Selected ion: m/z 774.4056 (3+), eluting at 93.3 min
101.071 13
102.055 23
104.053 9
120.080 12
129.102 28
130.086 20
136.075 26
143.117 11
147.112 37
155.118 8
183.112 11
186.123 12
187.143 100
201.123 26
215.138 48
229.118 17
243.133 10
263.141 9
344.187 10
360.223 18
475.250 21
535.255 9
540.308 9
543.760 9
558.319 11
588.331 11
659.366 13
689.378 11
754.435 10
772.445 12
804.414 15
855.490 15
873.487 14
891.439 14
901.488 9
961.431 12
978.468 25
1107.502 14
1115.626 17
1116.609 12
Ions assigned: 187.143: a2+, 215.138: b2+, 147.112: y1+, 129.102: y1-H2O+, 201.123: internal EV-CO, 978.468: y9+, 102.055: imm E, 475.250: y4+, 130.086: y1-NH3+, 360.223: y3+, 229.118: internal EV, 1115.626: b10+, 804.414: y7+, 855.490: b8-H2O+, 891.439: y8+, 1107.502: y10+, 873.487: b8+, 659.366: b6+, 961.431: y9-NH3+, 772.445: b7+, 689.378: y6+, 558.319: b5+, 588.331: y5+, 754.435: b7-H2O+, 243.133: internal LE, 540.308: b5-H2O+
Possible peptides:
- TLTGK(+57.02)TITLEVESSDTIDNVK (0.70)
Measured neutral mass: 2320.195 Da

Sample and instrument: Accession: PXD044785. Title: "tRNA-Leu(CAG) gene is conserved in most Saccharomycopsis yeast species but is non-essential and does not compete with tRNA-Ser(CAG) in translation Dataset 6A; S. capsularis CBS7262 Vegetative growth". The sample was sourced from Saccharomycopsis capsularis. Sample details: strain: CBS7262; material: cells; time: vegetative growth, 3 days; medium: YPD agar. Peptides were produced with trypsin as the protease. Mass spectrometer: Q Exactive. Fragmentation method: HCD.